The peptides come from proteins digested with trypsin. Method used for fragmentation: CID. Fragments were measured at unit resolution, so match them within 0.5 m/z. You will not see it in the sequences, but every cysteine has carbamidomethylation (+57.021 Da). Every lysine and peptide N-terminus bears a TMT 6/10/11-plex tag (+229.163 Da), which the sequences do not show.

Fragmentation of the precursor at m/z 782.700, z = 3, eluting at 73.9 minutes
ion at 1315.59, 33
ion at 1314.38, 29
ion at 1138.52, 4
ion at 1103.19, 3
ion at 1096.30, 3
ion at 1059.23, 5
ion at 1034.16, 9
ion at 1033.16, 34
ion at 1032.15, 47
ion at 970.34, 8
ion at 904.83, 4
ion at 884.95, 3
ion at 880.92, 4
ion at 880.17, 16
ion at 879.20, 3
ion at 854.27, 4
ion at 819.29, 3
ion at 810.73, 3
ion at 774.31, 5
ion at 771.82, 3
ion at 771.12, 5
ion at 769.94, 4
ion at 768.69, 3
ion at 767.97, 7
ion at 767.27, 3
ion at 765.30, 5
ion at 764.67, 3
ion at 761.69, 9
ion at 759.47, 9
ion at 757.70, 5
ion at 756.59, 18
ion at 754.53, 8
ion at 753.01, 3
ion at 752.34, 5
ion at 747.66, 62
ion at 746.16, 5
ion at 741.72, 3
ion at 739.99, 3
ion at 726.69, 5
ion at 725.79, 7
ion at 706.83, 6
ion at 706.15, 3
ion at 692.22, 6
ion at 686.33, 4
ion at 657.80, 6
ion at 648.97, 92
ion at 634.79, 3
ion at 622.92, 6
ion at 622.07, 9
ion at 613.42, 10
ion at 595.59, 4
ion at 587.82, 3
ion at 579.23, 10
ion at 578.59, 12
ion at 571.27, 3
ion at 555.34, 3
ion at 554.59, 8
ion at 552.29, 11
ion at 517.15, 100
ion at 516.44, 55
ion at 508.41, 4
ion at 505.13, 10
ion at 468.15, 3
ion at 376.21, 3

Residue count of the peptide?
17 amino acid residues.

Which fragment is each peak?
y8(2+) = 517.15 | y9(2+) = 552.29 | b7(2+) = 578.59 | y10(2+) = 595.59 | b8-18(2+) = 613.42 | b8(2+) = 622.07 | b9-18(2+) = 648.97 | b9(2+) = 657.80 | b4 = 692.22 | b10(2+) = 706.15 | b11(2+) = 754.53 | b6 = 970.34 | y8 = 1032.15 | y8+i = 1033.16 | y9 = 1103.19 | b9 = 1314.38

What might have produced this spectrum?
LSYVYDWSAPPSQCCQR, probability 99%

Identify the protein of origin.
Beta-1,3-galactosyltransferase 6 (B3galt6, Q91Z92), residues 304 to 320.

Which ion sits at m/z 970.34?
That's b6 at m/z 970.34, in other words the first 6 residues (LSYVYD), charge 1+.